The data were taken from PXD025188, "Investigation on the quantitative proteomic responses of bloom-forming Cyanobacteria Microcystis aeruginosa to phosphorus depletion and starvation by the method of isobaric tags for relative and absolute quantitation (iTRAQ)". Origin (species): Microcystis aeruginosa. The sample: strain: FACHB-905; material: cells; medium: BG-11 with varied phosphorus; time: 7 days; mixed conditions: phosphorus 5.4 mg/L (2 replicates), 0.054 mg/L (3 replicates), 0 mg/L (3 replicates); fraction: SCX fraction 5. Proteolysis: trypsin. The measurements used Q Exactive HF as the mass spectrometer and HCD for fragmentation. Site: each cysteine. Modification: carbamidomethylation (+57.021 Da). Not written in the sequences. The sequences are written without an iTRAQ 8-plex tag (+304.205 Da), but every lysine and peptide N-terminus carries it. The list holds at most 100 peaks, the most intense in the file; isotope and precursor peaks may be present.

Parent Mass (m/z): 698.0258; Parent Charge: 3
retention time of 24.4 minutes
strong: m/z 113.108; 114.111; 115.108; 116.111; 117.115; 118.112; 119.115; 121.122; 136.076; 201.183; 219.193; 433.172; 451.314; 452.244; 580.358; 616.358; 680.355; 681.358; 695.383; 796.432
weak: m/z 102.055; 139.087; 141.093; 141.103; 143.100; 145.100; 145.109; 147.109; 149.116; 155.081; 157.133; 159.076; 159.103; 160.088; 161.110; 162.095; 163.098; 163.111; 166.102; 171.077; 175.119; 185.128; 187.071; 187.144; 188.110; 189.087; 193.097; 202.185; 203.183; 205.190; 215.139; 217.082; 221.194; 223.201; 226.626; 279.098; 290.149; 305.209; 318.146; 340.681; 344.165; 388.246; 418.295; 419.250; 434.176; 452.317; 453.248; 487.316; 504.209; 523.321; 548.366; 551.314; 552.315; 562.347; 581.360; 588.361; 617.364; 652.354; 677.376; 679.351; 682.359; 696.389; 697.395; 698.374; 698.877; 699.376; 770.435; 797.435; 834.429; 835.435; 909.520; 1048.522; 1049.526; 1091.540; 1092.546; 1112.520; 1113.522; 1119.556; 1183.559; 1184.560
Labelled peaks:
mz,ion
451.314,y1 +K
580.358,y2 +E
695.383,y3 +D
796.432,y4 +T
909.520,y5 +L
452.244,b1 +M[+15.9949]
551.314,b2 +V
680.355,b3 +E
834.429,b5 +PG
1112.520,b7 +YD
1183.559,b8 +A
562.347,y2-H2O
677.376,y3-H2O
487.316,b2-CH4SO
616.358,b3-CH4SO
770.435,b5-CH4SO
1048.522,b7-CH4SO
1119.556,b8-CH4SO
523.321,a2
652.354,a3
318.146,internal PGY
433.172,internal PGYD
504.209,internal PGYDA
102.055,imm. E
136.076,imm. Y
305.209,intact tag
113.108,reporter
114.111,reporter
115.108,reporter
116.111,reporter
117.115,reporter
118.112,reporter
119.115,reporter
121.122,reporter
434.176,internal PGYD 13C
452.317,y1 13C
453.248,b1 13C
552.315,b2 13C
581.360,y2 13C
617.364,b3-CH4SO 13C
681.358,b3 13C
682.359,b3 13C2
696.389,y3 13C
697.395,y3 13C2
797.435,y4 13C
835.435,b5 13C
1049.526,b7-CH4SO 13C
1113.522,b7 13C
1184.560,b8 13C
Best candidate: M[+15.9949]VEPGYDALTDEK [near certain, 99%]
Modified residues: oxidation on M1 | Chemical formula: C77[13C]14H146N20[15N]2O31S | Error: -4.8 ppm | Matched intensity: 70% | Backbone bonds with an ion: 10 of 12 | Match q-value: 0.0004 | Protein match: Isocitrate dehydrogenase [NADP] (icd, B0JL76) | Location: 293-305